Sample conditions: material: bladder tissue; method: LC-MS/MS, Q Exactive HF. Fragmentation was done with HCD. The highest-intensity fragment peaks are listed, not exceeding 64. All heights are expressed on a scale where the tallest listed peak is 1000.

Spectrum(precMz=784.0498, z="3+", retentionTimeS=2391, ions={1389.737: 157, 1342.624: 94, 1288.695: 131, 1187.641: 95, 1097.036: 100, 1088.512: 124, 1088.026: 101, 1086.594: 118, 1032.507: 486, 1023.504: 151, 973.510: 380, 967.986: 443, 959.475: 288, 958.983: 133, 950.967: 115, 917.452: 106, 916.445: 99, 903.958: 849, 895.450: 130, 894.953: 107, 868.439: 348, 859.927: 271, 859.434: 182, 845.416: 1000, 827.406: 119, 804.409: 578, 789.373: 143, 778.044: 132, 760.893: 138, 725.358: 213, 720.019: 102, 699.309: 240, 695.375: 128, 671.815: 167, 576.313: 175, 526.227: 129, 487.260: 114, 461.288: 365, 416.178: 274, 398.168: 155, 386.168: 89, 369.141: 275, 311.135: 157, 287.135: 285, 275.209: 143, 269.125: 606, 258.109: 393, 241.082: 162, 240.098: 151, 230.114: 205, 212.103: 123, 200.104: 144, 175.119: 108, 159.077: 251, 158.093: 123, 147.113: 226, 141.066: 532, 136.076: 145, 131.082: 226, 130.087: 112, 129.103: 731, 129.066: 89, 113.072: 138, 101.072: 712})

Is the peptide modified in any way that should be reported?
Yes; deamidation on Q4.

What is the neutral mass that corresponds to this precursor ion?
Taking the proton mass 1.00728 off the m/z and then multiplying by 3 gives 2349.128 Da.

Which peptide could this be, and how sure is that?
GTQQ[+0.9840]QAQSMTTTIKPGDDWKK
ID confidence: 0.99
Lower-ranked matches: none found

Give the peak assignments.
m/z 101.07: immonium Q
m/z 129.10: y1-H2O+
m/z 130.09: y1-NH3+
m/z 131.08: a2+
m/z 141.07: b2-H2O+
m/z 147.11: y1+
m/z 159.08: b2+
m/z 200.10: internal QA
m/z 212.10: internal TQ-H2O
m/z 230.11: internal TQ
m/z 258.11: internal QQ[+0.9840]
m/z 269.13: b3-H2O+
m/z 275.21: y2+
m/z 287.14: b3+
m/z 386.17: internal QQ[+0.9840]Q
m/z 398.17: b4-H2O+
m/z 416.18: b4+
m/z 461.29: y3+
m/z 487.26: y8++
m/z 526.23: b5-H2O+
m/z 576.31: y4+
m/z 695.38: y12++
m/z 699.31: internal PGDDWK
m/z 760.89: y13++
m/z 778.04: parent-H2O+++
m/z 804.41: y14++
m/z 827.41: y7-H2O+
m/z 845.42: y7+
m/z 859.43: y15-H2O++
m/z 859.93: y15-NH3++
m/z 868.44: y15++
m/z 894.95: y16-H2O++
m/z 895.45: y16-NH3++
m/z 903.96: y16++
m/z 958.98: y17-H2O++
m/z 959.48: y17-NH3++
m/z 967.99: y17++
m/z 973.51: y8+
m/z 1023.50: y18-H2O++
m/z 1032.51: y18++
m/z 1086.59: y9+
m/z 1088.03: y19-NH3++
m/z 1187.64: y10+
m/z 1288.70: y11+
m/z 1389.74: y12+

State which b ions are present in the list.
b2, b3 and b4.

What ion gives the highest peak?
mz=845.416; ion=y7+; description=the last 7 residues (PGDDWKK), charge 1+